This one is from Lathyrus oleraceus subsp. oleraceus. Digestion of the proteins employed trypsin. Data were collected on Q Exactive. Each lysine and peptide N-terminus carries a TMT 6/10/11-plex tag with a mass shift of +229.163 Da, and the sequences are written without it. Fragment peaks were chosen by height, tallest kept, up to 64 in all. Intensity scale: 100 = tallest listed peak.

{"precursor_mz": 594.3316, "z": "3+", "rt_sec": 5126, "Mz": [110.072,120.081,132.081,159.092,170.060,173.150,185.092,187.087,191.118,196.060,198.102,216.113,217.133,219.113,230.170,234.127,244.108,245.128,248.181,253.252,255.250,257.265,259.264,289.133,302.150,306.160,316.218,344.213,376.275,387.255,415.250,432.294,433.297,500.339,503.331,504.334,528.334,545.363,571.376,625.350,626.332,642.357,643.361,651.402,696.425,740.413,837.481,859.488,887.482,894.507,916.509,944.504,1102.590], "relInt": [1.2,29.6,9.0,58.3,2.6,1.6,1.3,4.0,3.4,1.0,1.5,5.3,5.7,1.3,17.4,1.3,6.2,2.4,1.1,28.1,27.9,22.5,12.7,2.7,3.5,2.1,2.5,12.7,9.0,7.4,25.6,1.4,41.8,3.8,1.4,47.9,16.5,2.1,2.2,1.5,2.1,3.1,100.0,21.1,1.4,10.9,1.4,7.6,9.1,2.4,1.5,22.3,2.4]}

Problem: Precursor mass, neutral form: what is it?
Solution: That works out to 1779.973 Da: (m/z − 1.00728) × 3.

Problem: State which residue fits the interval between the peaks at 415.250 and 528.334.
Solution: Spacing 113.084 -> leucine or isoleucine (L/I), residue mass 113.084.

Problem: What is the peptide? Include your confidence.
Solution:
* NALDPFGWFAGK [high]

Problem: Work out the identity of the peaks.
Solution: 376.275 is y1+ | 433.297 is y2+ | 504.334 is y3+ | 651.402 is y4+ | 837.481 is y5+ | 894.507 is y6+ | 344.213 is b1+ | 415.250 is b2+ | 528.334 is b3+ | 643.361 is b4+ | 740.413 is b5+ | 887.482 is b6+ | 944.504 is b7+ | 625.350 is b4-H2O+ | 626.332 is b4-NH3+ | 316.218 is a1+ | 387.255 is a2+ | 500.339 is a3+ | 859.488 is a6+ | 916.509 is a7+ | 191.118 is internal FA-CO | 216.113 is internal GW-CO | 217.133 is internal PF-CO | 219.113 is internal FA | 244.108 is internal GW | 245.128 is internal PF | 302.150 is internal PFG | 120.081 is imm. F | 159.092 is imm. W | 230.170 is whole tag

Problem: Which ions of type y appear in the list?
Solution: y1, y2, y3, y4, y5 and y6.

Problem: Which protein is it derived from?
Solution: Peroxygenase (KIW84_063752, A0A9D4W9R0, Pisum sativum), residues 182 to 193.

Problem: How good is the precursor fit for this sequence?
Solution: +0.9 ppm, based on a calculated m/z of 594.3311.